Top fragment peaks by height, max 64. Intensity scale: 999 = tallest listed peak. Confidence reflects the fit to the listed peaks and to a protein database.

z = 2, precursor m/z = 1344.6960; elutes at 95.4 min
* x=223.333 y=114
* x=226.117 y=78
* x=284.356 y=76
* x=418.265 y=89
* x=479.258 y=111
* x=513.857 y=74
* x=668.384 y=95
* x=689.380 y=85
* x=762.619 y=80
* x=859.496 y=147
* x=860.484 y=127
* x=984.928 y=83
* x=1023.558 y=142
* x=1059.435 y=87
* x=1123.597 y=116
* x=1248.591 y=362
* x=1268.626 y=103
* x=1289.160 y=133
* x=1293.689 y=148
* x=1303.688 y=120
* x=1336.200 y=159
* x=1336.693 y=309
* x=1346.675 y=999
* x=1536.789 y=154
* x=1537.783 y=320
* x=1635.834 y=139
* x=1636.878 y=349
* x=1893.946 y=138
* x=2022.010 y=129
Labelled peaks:
y4+	418.265
y7+ +EAA	689.380
y9+ +GL	859.496
y11+ +TY	1123.597
y13+ +GL	1293.689
y15+ +DQ	1536.789
y16+ +V	1635.834
b6+	668.384
prec-NH3++	1336.200
prec-NH3++ isotope	1336.693
Best candidate: LPLTGWQQEVDQGLTYGLEAAASIK - good, 90%
PTMs: none | Chemical formula: C121H190N30O39 | Monoisotopic mass: 2687.3806 Da | Precursor error: -1.2 ppm | Backbone bonds with an ion: 8 of 24 | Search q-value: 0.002 | Source protein: Guanidine hydrolase (gdmH, P73270) | Taxon: Synechocystis sp.

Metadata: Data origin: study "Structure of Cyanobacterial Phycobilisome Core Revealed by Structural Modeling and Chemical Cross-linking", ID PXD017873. Biological source: Synechocystis sp. PCC 6803 substr. GT-S. The study aims to model the structure of the cyanobacterial phycobilisome core and its coupling to the photosystems. Isolated phycobilisome core preparations were cross-linked with an isotope-coded cross-linker, and the cross-links were identified by mass spectrometry. The cross-link restraints were combined with homology modeling. Recorded for this sample: treatment: BS3 chemical cross-linking. Protease for the digest: trypsin. MS instrument: Q Exactive HF.